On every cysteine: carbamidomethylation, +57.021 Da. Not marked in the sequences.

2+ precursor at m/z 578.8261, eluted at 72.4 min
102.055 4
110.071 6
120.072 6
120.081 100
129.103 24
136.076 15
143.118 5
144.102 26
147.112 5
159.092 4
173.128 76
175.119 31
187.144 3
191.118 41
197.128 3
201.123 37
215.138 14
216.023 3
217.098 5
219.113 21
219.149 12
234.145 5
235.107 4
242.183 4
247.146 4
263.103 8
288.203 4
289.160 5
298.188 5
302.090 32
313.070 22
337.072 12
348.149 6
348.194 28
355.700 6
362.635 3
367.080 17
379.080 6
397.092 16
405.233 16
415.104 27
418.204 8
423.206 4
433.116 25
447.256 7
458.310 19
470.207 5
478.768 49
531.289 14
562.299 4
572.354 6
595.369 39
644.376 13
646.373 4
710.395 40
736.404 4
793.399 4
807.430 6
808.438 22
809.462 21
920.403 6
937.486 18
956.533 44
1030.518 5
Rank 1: SIFVDHGLLR
Confidence: 99%
Modifications: none
Precursor mass error: -2.1 ppm
Bonds covered: 7 of 9
Precursor neutral mass: 1155.638 Da
Cleavage: one end was not made by the enzyme
Order not fixed by the main ion series: S1-I2, G7-L8
Peaks accounted for:
120.081	imm(F)
173.128	a2
478.768	y8(2+)
956.533	y8
710.395	y6
595.369	y5
201.123	b2
175.119	y1
348.194	b3
809.462	y7
458.310	y4
405.233	y7(2+)
219.149	int. FV-CO
447.256	b4
355.700	y6(2+)
110.071	imm(H)
298.188	y5(2+)
247.146	int. FV
288.203	y2

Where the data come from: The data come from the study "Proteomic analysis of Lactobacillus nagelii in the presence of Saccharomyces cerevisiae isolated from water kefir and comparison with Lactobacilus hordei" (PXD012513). Recorded for this sample: organism: Liquorilactobacillus hordei; strain: TMW 1.1822; material: whole culture cells; treatment: none (single culture); time: 10 hour; medium: water kefir medium. The digest was prepared with trypsin. MS2 spectra: HCD, acquired on Q Exactive HF.